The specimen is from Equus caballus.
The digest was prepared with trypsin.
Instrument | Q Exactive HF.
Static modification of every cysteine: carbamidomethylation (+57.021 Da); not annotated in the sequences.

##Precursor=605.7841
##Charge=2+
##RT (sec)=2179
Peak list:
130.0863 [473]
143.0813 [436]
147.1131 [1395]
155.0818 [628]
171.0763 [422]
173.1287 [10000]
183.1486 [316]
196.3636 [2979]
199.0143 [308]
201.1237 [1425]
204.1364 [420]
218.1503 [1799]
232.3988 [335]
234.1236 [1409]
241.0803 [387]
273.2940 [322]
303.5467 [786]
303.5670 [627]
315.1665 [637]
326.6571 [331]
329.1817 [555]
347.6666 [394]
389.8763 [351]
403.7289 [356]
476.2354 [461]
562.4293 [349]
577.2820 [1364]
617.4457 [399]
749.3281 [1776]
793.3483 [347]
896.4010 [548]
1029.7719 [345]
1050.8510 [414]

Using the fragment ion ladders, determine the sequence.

The precursor, m/z 605.7841 with charge state 2+, has neutral mass 1209.554 Da.

Here is the y series, read from the C-terminus and starting from water plus a proton (19.018):
y1 147.1131: +128.0953 = K
y2 218.1503: +71.0372 = A
y4 476.2354: +258.0851 = perhaps E + E
y5 577.2820: +101.0466 = T
y7 749.3281: +172.0461 = possibly D + G
y8 896.4010: +147.0729 = F
Delta (MH+ - last y): 314.16 = possibly K + W

Here is the b series, read from the N-terminus and starting from a proton (1.007):
b2 201.1237: +200.1164 = possibly L/I + S, or T + V
b3 315.1665: +114.0428 = N

So far the sequence reads [gap 200.1164]NF[gap 172.0461]T[gap 258.0851]AK, with masses in place of the unread parts.

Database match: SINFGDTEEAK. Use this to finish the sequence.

SI accounts for the 200.1164 gap (calc. 200.116).
GD accounts for the 172.0461 gap (calc. 172.048).
EE accounts for the 258.0851 gap (calc. 258.085).
Peptide mass: 1209.551 Da (calculated).

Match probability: 99%
Ions assigned:
173.13 → a(2)
218.15 → y(2)
749.33 → y(7)
201.12 → b(2)
147.11 → y(1)
577.28 → y(5)
315.17 → b(3)
329.18 → y(3)-H2O
896.40 → y(8)
130.09 → y(1)-NH3
476.24 → y(4)